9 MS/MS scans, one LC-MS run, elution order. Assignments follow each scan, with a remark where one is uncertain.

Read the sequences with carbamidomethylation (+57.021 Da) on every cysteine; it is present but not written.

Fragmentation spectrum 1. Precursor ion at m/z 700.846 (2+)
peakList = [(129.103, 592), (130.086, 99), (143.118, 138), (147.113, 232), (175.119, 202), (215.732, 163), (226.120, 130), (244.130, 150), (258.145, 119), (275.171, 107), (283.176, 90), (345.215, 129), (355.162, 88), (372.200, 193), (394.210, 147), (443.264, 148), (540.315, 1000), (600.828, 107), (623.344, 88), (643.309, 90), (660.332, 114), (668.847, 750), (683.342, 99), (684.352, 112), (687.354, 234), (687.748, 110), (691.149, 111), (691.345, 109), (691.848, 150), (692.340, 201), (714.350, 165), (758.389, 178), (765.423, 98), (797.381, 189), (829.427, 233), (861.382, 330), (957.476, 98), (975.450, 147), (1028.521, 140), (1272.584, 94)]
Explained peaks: 147.113 is y1; 275.171 is y2; 443.264 is y4; 540.315 is y5; 687.354 is y6; 758.389 is y7; 829.427 is y8; 957.476 is y9; 1028.521 is y10; 1272.584 is y12; 244.130 is b2; 643.309 is b6; 714.350 is b7; 861.382 is b8; 129.103 is y1-18; 130.086 is y1-17; 258.145 is y2-17; 765.423 is y8-64; 226.120 is b2-18; 355.162 is b3-18; 797.381 is b8-64; 668.847 is prec-64^2; 691.848 is prec-18^2; 692.340 is prec-17^2; 394.210 is internal PPAQ
ID: KDEAQAAM[+15.9949]PPAQK - confident
Modifications: oxidation on M8; Elemental formula: C58H97N17O21S; Share of listed intensity explained: 75%; Organism: Ectocarpus siliculosus; Order not shown by the fragments: P10-A11

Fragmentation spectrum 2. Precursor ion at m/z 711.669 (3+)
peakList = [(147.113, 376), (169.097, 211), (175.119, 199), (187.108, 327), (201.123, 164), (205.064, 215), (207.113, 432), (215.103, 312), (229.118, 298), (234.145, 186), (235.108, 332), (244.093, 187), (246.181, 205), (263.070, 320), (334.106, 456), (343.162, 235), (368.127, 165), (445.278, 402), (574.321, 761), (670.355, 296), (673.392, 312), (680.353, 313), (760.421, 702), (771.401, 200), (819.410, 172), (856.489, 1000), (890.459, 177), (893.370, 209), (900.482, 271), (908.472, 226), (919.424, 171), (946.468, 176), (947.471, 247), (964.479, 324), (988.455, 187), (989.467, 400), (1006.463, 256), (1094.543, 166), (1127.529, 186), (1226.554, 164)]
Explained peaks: 147.113 is y1; 246.181 is y2; 445.278 is y4; 574.321 is y5; 673.392 is y6; 760.421 is y7; 964.479 is y9; 215.103 is b2; 343.162 is b3; 1006.463 is b8; 1226.554 is b10; 900.482 is y9-64; 946.468 is y9-18; 988.455 is b8-18; 187.108 is a2; 201.123 is internal SL; 205.064 is internal GM[+15.9949]; 229.118 is internal VE; 244.093 is internal DQ; 368.127 is internal YGM[+15.9949]
ID: VDQYYHSLYGM[+15.9949]SVEAQVK - confident
Modifications: oxidation on M11; Elemental formula: C95H141N23O31S; Share of listed intensity explained: 51%; Organism: Ectocarpus siliculosus; Order not shown by the fragments: V1-D2, Y4-L8, A15-Q16

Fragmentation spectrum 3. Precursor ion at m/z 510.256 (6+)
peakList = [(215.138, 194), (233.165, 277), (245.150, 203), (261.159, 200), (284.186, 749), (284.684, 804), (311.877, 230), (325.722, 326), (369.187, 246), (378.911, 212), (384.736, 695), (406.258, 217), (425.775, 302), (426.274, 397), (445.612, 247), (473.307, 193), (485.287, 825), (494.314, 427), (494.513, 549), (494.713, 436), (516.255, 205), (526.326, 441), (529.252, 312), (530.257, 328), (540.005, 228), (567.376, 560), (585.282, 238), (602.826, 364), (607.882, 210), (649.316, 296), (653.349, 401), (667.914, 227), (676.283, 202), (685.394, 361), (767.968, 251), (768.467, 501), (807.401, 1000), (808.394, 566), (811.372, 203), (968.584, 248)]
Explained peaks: 284.186 is y5^2; 602.826 is y11^2; 653.349 is y12^2; 585.282 is b6; 811.372 is b14-17^2
ID: ATSPEVHYTVFDYQLTAADKDHGHLLK - possible

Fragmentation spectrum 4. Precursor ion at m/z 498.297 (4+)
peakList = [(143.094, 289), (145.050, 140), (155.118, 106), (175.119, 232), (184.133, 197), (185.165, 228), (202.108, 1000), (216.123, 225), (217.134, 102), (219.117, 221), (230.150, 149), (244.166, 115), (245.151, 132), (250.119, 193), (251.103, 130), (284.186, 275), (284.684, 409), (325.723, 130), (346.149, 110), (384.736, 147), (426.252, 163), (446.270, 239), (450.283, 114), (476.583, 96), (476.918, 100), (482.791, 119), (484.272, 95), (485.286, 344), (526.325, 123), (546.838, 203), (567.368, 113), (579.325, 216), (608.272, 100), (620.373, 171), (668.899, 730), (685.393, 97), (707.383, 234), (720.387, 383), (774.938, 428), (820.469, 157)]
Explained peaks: 175.119 is y1; 426.252 is y6^2; 482.791 is y7^2; 546.838 is y8^2; 620.373 is y9^2; 668.899 is y10^2; 446.270 is y10^3; 774.938 is y12^2; 185.165 is a2
ID: VLTKPDPFKLPFIYRR - probable
Modifications: none; Elemental formula: C97H152N24O21; Share of listed intensity explained: 29%; Organism: Ectocarpus siliculosus; Order not shown by the fragments: V1-K4, P5-D6, P11-R15
Probably mixed in: M[+15.9949]VDYFLQEFKR, charge 3, m/z 497.91; its peaks: 450.283 is y3; 579.325 is y4; 707.383 is y5; 820.469 is y6

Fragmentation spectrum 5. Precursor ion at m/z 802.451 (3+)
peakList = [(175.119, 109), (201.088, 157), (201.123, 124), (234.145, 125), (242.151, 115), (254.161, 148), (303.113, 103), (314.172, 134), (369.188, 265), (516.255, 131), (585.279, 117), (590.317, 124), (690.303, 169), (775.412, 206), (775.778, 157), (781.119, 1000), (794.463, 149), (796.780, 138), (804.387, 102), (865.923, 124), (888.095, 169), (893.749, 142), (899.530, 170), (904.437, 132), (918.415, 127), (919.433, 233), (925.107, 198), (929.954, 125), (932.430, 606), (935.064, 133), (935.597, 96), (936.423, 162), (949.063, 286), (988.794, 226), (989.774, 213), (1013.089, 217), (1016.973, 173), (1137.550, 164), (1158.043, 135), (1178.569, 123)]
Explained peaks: 234.145 is y2; 794.463 is b13^2; 899.530 is b15^2; 949.063 is b16^2; 1013.089 is b17^2; 781.119 is prec-64^3; 796.780 is prec-17^3
ID: RYTYPVLTQLRPVPLVQM[+15.9949]SK - probable
Modifications: oxidation on M18; Elemental formula: C110H181N29O29S; Share of listed intensity explained: 28%; Organism: Ectocarpus siliculosus; Order not shown by the fragments: R1-V13, P14-L15, S19-K20

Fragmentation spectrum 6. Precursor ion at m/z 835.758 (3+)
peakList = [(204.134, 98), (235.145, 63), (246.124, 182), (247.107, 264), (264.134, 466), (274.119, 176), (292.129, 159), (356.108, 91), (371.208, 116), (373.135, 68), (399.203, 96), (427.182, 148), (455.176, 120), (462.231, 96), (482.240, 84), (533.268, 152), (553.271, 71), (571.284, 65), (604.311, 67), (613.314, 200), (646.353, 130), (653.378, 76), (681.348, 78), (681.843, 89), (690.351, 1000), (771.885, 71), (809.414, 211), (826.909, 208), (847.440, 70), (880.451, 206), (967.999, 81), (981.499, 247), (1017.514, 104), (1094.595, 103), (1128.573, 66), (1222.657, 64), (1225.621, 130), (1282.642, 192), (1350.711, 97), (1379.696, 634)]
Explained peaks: 204.134 is y2; 653.378 is y7; 1094.595 is y11; 1222.657 is y12; 1350.711 is y13; 967.999 is y19^2; 373.135 is b3; 356.108 is b3-17; 455.176 is b4-17
ID: QEDVVDEGLAVQQAQELHAAGIGK - probable
Modifications: none; Elemental formula: C106H173N31O39; Share of listed intensity explained: 12%; Organism: Ectocarpus siliculosus; Order not shown by the fragments: Q1-D3, D6-V11, A14-L17, H18-I22, G23-K24
Probably mixed in: QYPGPFTAYLANSNK, charge 2, m/z 835.91; its peaks: 292.129 is b2; 462.231 is y4; 533.268 is y5; 646.353 is y6; 809.414 is y7; 880.451 is y8; 981.499 is y9; 1128.573 is y10; 1225.621 is y11; 1282.642 is y12; 1379.696 is y13

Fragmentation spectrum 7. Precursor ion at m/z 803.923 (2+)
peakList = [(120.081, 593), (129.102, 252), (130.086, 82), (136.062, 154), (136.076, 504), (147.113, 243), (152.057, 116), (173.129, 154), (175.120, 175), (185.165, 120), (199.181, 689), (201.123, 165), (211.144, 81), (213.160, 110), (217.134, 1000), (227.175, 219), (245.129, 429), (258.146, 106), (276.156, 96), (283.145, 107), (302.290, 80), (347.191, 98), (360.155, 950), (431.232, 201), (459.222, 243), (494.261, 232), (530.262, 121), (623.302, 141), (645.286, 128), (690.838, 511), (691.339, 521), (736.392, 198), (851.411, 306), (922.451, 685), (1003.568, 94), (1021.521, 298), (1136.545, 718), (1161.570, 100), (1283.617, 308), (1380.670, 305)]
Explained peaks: 147.113 is y1; 276.156 is y2; 347.191 is y3; 494.261 is y4; 623.302 is y5; 736.392 is y6; 851.411 is y7; 922.451 is y8; 1021.521 is y9; 1136.545 is y10; 1283.617 is y11; 1380.670 is y12; 690.838 is y12^2; 227.175 is b2; 129.102 is y1-18; 130.086 is y1-17; 258.146 is y2-18; 199.181 is a2; 211.144 is internal LP; 217.134 is internal PF-28; 245.129 is internal PF; 360.155 is internal PFD; 459.222 is internal PFDV; 530.262 is internal PFDVA; 645.286 is internal PFDVAD; 120.081 is imm. F; 691.339 is y12^2 iso1
ID: LLPFDVADLEFAEK - confident
Modifications: none; Elemental formula: C76H115N15O23; Share of listed intensity explained: 82%; Organism: Ectocarpus siliculosus; Order not shown by the fragments: none

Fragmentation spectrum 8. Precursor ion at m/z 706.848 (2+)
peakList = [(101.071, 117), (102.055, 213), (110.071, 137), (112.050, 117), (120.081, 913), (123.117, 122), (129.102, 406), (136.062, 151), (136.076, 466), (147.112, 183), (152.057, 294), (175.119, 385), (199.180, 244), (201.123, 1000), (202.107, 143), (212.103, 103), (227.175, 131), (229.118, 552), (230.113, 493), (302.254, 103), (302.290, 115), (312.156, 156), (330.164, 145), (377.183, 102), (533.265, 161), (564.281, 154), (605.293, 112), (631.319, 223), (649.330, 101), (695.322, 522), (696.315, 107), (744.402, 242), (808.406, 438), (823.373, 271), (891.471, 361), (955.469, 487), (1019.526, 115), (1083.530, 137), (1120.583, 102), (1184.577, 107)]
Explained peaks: 175.119 is y1; 564.281 is y4; 695.322 is y5; 808.406 is y6; 955.469 is y7; 1083.530 is y8; 1184.577 is y9; 649.330 is y10^2; 229.118 is b2; 330.164 is b3; 605.293 is b5; 631.319 is y5-64; 891.471 is y7-64; 533.265 is y8-18^2; 1120.583 is y9-64; 312.156 is b3-18; 201.123 is a2; 212.103 is internal TQ-18; 230.113 is internal TQ; 377.183 is internal TQF; 101.071 is imm. Q; 102.055 is imm. E; 120.081 is imm. F
ID: DITQFIMEM[+15.9949]LR - confident
Modifications: oxidation on M9; Elemental formula: C61H101N15O19S2; Share of listed intensity explained: 68%; Organism: Ectocarpus siliculosus; Order not shown by the fragments: E8-L10

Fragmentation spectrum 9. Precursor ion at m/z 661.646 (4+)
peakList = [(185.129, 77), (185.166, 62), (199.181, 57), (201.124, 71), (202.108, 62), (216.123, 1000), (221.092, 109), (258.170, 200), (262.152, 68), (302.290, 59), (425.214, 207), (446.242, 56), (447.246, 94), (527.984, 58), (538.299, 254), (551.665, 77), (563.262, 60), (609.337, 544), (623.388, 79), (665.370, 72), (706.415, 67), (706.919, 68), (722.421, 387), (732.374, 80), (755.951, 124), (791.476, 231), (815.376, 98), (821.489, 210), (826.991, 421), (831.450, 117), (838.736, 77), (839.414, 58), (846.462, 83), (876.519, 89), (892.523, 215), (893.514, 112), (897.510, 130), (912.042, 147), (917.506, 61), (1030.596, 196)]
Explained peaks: 262.152 is y2; 425.214 is y3; 538.299 is y4; 609.337 is y5; 722.421 is y6; 821.489 is y7; 892.523 is y8; 846.462 is b7; 917.506 is b8; 1030.596 is b9; 706.415 is b13^2; 755.951 is b14^2; 791.476 is b15^2; 527.984 is b15^3; 826.991 is b16^2; 551.665 is b16^3; 876.519 is b17^2; 912.042 is b18^2; 185.129 is internal AL; 706.919 is b13^2 iso1
ID: KIQSFLEALKPVGVAAVAVLALYSR - confident
Modifications: none; Elemental formula: C124H207N31O32; Share of listed intensity explained: 57%; Organism: Ectocarpus siliculosus; Order not shown by the fragments: K1-E7, K10-G13, S24-R25

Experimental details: The sample material stems from Ectocarpus siliculosus. Experimental condition: strain: Ec32; material: histones from isolated nuclei; extract: acid-extracted histones, SDS-PAGE gel band, protease digest. enzyme=trypsin. Instrument: Q Exactive HF-X; fragmentation: HCD.